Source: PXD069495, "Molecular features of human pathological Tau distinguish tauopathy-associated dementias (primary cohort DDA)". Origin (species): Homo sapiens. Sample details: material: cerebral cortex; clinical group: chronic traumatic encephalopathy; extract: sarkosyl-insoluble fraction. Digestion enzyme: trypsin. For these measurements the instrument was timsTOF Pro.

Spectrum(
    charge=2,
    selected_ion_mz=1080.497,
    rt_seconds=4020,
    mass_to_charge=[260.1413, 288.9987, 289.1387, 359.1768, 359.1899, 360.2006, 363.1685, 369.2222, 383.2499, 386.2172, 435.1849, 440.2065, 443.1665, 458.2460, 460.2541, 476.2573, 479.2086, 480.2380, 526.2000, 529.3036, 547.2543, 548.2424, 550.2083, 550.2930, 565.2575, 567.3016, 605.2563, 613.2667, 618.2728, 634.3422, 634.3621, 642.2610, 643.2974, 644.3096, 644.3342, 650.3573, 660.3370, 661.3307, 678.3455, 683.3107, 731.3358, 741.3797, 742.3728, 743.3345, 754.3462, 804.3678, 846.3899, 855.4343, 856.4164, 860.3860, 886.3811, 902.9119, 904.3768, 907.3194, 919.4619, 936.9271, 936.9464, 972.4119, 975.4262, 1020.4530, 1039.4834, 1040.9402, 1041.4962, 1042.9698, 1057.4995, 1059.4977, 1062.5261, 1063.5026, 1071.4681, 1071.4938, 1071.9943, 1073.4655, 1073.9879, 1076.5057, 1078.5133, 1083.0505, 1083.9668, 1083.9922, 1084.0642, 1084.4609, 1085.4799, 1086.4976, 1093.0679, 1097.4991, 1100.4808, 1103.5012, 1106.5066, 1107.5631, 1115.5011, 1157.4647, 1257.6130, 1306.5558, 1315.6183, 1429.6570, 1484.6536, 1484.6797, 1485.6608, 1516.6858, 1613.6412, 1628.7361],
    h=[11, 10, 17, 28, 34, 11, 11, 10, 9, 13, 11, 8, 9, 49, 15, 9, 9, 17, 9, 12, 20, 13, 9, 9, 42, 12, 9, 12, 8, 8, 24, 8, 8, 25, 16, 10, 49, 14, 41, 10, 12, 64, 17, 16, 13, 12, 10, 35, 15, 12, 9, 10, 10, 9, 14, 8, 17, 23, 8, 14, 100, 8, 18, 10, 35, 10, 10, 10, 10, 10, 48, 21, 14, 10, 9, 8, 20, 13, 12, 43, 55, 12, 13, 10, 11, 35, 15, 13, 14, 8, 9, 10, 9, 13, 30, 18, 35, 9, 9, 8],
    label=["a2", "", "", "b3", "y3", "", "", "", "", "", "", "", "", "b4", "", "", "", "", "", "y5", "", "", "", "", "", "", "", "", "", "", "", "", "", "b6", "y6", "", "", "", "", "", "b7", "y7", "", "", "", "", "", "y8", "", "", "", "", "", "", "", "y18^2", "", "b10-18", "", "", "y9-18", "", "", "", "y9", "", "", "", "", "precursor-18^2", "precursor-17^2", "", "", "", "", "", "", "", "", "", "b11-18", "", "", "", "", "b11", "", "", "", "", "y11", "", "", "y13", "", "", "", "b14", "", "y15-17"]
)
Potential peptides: {"C(pam)IAVGESDGSIW(ox)NPDGIDPK": "probable, 90%"}
Formula: C92H142N24O34S; Theoretical neutral mass: 2158.9841 Da; Intensity explained: 37%; Backbone bonds with an ion: 12 of 19; Observed mass: 2158.979 Da; Order not fixed by the main ion series: C1-I2, G5-E6, D8-G9, S10-I11, G16-I17, D18-K20